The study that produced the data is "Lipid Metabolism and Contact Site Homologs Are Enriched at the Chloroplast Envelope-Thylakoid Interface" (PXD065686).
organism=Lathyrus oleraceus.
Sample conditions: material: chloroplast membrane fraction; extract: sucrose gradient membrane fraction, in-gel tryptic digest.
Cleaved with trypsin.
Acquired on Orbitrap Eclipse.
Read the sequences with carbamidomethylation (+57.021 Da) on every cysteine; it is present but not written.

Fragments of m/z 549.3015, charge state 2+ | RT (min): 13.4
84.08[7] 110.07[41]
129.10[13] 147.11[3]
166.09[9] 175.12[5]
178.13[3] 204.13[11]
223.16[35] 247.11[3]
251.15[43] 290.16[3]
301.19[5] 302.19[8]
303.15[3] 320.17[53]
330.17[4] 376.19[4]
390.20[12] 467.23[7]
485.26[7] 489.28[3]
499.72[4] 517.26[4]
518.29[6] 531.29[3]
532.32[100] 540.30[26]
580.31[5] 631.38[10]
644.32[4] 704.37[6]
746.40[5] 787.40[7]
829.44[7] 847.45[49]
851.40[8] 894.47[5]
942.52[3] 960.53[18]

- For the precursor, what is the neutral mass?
  Take the m/z, subtract 1.00728, multiply what remains by 2, and you get 1096.588 Da.

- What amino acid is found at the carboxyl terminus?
  Lysine, symbol K.

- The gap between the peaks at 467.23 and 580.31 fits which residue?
  The gap equals 113.08 and corresponds to leucine or isoleucine (L/I), which has a residue mass of 113.08.

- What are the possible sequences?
  - HLTDLKGEGK	very strong

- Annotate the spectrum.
  m/z 84.08: imm(K-NH3)
m/z 110.07: imm(H)
m/z 129.10: y1-H2O
m/z 147.11: y1
m/z 204.13: y2
m/z 223.16: a2
m/z 251.15: b2
m/z 330.17: internal LTD
m/z 390.20: y4
m/z 467.23: b4
m/z 518.29: y5
m/z 540.30: precursor-H2O++
m/z 580.31: b5
m/z 631.38: y6
m/z 746.40: y7
m/z 829.44: y8-H2O
m/z 847.45: y8
m/z 894.47: b8
m/z 942.52: y9-H2O
m/z 960.53: y9
Probable co-eluting peptide: VM[+15.9949]M[+15.9949]SQLSNR [z=2] - y1 175.12, b2 247.11, y3 376.19, y4 489.28, y6 704.37, y7 851.40